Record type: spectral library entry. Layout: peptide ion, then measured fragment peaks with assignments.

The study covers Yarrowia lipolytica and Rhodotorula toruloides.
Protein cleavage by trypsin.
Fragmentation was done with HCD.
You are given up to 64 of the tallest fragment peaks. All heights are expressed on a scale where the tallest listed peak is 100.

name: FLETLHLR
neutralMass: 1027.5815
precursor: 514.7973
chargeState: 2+
ms2:
- {mz: 110.071, intensity: 1.6, annotation: "immonium H"}
- {mz: 120.080, intensity: 30.4, annotation: "immonium F"}
- {mz: 175.118, intensity: 5.8, annotation: "y1"}
- {mz: 178.322, intensity: 1.0}
- {mz: 215.138, intensity: 1.6, annotation: "int. TL"}
- {mz: 233.164, intensity: 63.0, annotation: "a2"}
- {mz: 243.133, intensity: 2.5, annotation: "int. LE"}
- {mz: 261.159, intensity: 23.4, annotation: "b2"}
- {mz: 288.203, intensity: 6.6, annotation: "y2"}
- {mz: 320.200, intensity: 3.0, annotation: "y5^2+"}
- {mz: 326.171, intensity: 1.2, annotation: "int. LET-18"}
- {mz: 344.183, intensity: 1.2, annotation: "int. LET"}
- {mz: 375.716, intensity: 11.2, annotation: "y6-18^2+"}
- {mz: 384.722, intensity: 11.3, annotation: "y6^2+"}
- {mz: 390.202, intensity: 4.3, annotation: "b3"}
- {mz: 425.262, intensity: 15.1, annotation: "y3"}
- {mz: 432.259, intensity: 2.3, annotation: "y7-18^2+"}
- {mz: 441.264, intensity: 18.5, annotation: "y7^2+"}
- {mz: 457.273, intensity: 1.5}
- {mz: 457.773, intensity: 3.8}
- {mz: 473.238, intensity: 2.2, annotation: "b4-18"}
- {mz: 491.250, intensity: 2.7, annotation: "b4"}
- {mz: 497.273, intensity: 1.3}
- {mz: 505.792, intensity: 6.0, annotation: "prec-18^2+"}
- {mz: 538.346, intensity: 10.7, annotation: "y4"}
- {mz: 586.324, intensity: 1.5, annotation: "b5-18"}
- {mz: 639.393, intensity: 36.3, annotation: "y5"}
- {mz: 741.390, intensity: 2.1, annotation: "b6"}
- {mz: 750.424, intensity: 9.3, annotation: "y6-18"}
- {mz: 751.411, intensity: 2.3, annotation: "y6-17"}
- {mz: 768.435, intensity: 100.0, annotation: "y6"}
- {mz: 854.475, intensity: 1.2, annotation: "b7"}
- {mz: 863.508, intensity: 1.2, annotation: "y7-18"}
- {mz: 881.518, intensity: 14.1, annotation: "y7"}
Chance of being right: 0.99

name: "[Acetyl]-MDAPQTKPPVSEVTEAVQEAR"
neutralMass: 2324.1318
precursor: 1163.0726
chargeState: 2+
ms2:
- {mz: 115.086, intensity: 1.5}
- {mz: 127.103, intensity: 1.2}
- {mz: 129.225, intensity: 7.7}
- {mz: 129.238, intensity: 5.3}
- {mz: 132.700, intensity: 1.3}
- {mz: 151.263, intensity: 1.4}
- {mz: 167.970, intensity: 3.6}
- {mz: 167.983, intensity: 1.8}
- {mz: 175.118, intensity: 2.5, annotation: "y1"}
- {mz: 178.325, intensity: 5.2}
- {mz: 224.101, intensity: 2.0}
- {mz: 226.117, intensity: 12.2, annotation: "int. PQ"}
- {mz: 230.148, intensity: 4.3, annotation: "int. TK"}
- {mz: 242.112, intensity: 2.9}
- {mz: 246.155, intensity: 2.9, annotation: "y2"}
- {mz: 268.556, intensity: 1.7}
- {mz: 289.084, intensity: 3.6, annotation: "b2"}
- {mz: 299.172, intensity: 3.0, annotation: "int. AVQ"}
- {mz: 327.165, intensity: 16.1, annotation: "int. PQT"}
- {mz: 327.204, intensity: 3.6, annotation: "int. TKP"}
- {mz: 329.191, intensity: 3.3}
- {mz: 355.199, intensity: 3.2}
- {mz: 359.171, intensity: 2.8}
- {mz: 360.122, intensity: 9.1, annotation: "b3"}
- {mz: 437.251, intensity: 5.4}
- {mz: 438.233, intensity: 4.3}
- {mz: 455.261, intensity: 17.3, annotation: "int. PQTK"}
- {mz: 503.255, intensity: 2.3, annotation: "y4"}
- {mz: 526.294, intensity: 3.0}
- {mz: 557.278, intensity: 5.2, annotation: "y10-18^2+"}
- {mz: 653.261, intensity: 2.2}
- {mz: 673.359, intensity: 2.7, annotation: "y6"}
- {mz: 686.278, intensity: 6.9, annotation: "b6"}
- {mz: 713.368, intensity: 2.1}
- {mz: 756.389, intensity: 9.1, annotation: "y14^2+"}
- {mz: 796.366, intensity: 3.0, annotation: "b7-18"}
- {mz: 820.436, intensity: 6.2, annotation: "y15^2+"}
- {mz: 883.976, intensity: 2.0}
- {mz: 888.426, intensity: 2.2}
- {mz: 911.424, intensity: 4.5, annotation: "b8"}
- {mz: 983.516, intensity: 19.3, annotation: "y18^2+"}
- {mz: 985.442, intensity: 3.5}
- {mz: 985.943, intensity: 13.2}
- {mz: 1002.537, intensity: 2.9, annotation: "y9"}
- {mz: 1019.033, intensity: 27.7, annotation: "y19^2+"}
- {mz: 1019.547, intensity: 5.3}
- {mz: 1045.480, intensity: 4.2}
- {mz: 1046.464, intensity: 2.1}
- {mz: 1076.572, intensity: 2.8}
- {mz: 1154.050, intensity: 11.3, annotation: "prec-18^2+"}
- {mz: 1192.534, intensity: 5.0}
- {mz: 1218.584, intensity: 2.9, annotation: "y11"}
- {mz: 1263.568, intensity: 4.1}
- {mz: 1414.723, intensity: 7.3, annotation: "y13"}
- {mz: 1483.637, intensity: 2.6}
- {mz: 1484.679, intensity: 3.3}
- {mz: 1511.770, intensity: 100.0, annotation: "y14"}
- {mz: 1639.858, intensity: 3.9, annotation: "y15"}
- {mz: 1970.862, intensity: 4.5}
Chance of being right: 0.99

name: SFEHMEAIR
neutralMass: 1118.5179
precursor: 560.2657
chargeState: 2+
ms2:
- {mz: 110.063, intensity: 2.2}
- {mz: 110.071, intensity: 26.7, annotation: "immonium H"}
- {mz: 120.080, intensity: 5.3, annotation: "immonium F"}
- {mz: 136.075, intensity: 2.3}
- {mz: 143.117, intensity: 3.1}
- {mz: 158.092, intensity: 2.6, annotation: "y1-17"}
- {mz: 175.119, intensity: 25.0, annotation: "y1"}
- {mz: 178.323, intensity: 4.2}
- {mz: 180.077, intensity: 1.5}
- {mz: 207.113, intensity: 79.0, annotation: "a2"}
- {mz: 221.103, intensity: 4.6}
- {mz: 235.082, intensity: 2.6}
- {mz: 235.108, intensity: 32.6, annotation: "b2"}
- {mz: 239.115, intensity: 3.1, annotation: "int. EH-28"}
- {mz: 249.098, intensity: 8.5, annotation: "int. EH-18"}
- {mz: 249.122, intensity: 1.6}
- {mz: 253.093, intensity: 2.6}
- {mz: 266.125, intensity: 3.7}
- {mz: 267.108, intensity: 12.2, annotation: "int. EH"}
- {mz: 269.107, intensity: 4.1, annotation: "int. HM"}
- {mz: 288.203, intensity: 4.7, annotation: "y2"}
- {mz: 346.138, intensity: 2.2, annotation: "b3-18"}
- {mz: 359.240, intensity: 17.4, annotation: "y3"}
- {mz: 364.150, intensity: 4.6, annotation: "b3"}
- {mz: 378.695, intensity: 100.0, annotation: "y6^2+"}
- {mz: 380.136, intensity: 3.5, annotation: "int. EHM-18"}
- {mz: 398.147, intensity: 3.1, annotation: "int. EHM"}
- {mz: 414.173, intensity: 2.1}
- {mz: 432.169, intensity: 3.4}
- {mz: 434.211, intensity: 36.7, annotation: "y7-18^2+"}
- {mz: 442.172, intensity: 2.8}
- {mz: 443.216, intensity: 41.7, annotation: "y7^2+"}
- {mz: 469.183, intensity: 1.7, annotation: "int. HMEA"}
- {mz: 470.271, intensity: 1.9, annotation: "y4-18"}
- {mz: 473.214, intensity: 9.5, annotation: "b8^2+"}
- {mz: 483.696, intensity: 1.6}
- {mz: 488.283, intensity: 37.3, annotation: "y4"}
- {mz: 499.226, intensity: 2.1}
- {mz: 501.209, intensity: 21.5, annotation: "b4"}
- {mz: 516.750, intensity: 22.7, annotation: "y8^2+"}
- {mz: 533.739, intensity: 4.1}
- {mz: 537.229, intensity: 4.1}
- {mz: 539.233, intensity: 1.5}
- {mz: 551.261, intensity: 16.8, annotation: "prec-18^2+"}
- {mz: 556.249, intensity: 3.1}
- {mz: 568.902, intensity: 1.5}
- {mz: 604.253, intensity: 4.4, annotation: "a5"}
- {mz: 619.323, intensity: 86.1, annotation: "y5"}
- {mz: 624.346, intensity: 1.5}
- {mz: 632.249, intensity: 8.9, annotation: "b5"}
- {mz: 661.287, intensity: 1.8}
- {mz: 704.805, intensity: 2.0}
- {mz: 705.298, intensity: 2.8}
- {mz: 725.366, intensity: 1.8}
- {mz: 739.351, intensity: 1.8, annotation: "y6-17"}
- {mz: 756.381, intensity: 77.8, annotation: "y6"}
- {mz: 756.539, intensity: 2.8}
- {mz: 761.293, intensity: 7.1, annotation: "b6"}
- {mz: 832.328, intensity: 10.5, annotation: "b7"}
- {mz: 858.447, intensity: 1.6}
- {mz: 867.413, intensity: 7.4, annotation: "y7-18"}
- {mz: 885.422, intensity: 61.5, annotation: "y7"}
- {mz: 945.413, intensity: 5.1, annotation: "b8"}
- {mz: 1032.484, intensity: 2.3, annotation: "y8"}
Chance of being right: 0.99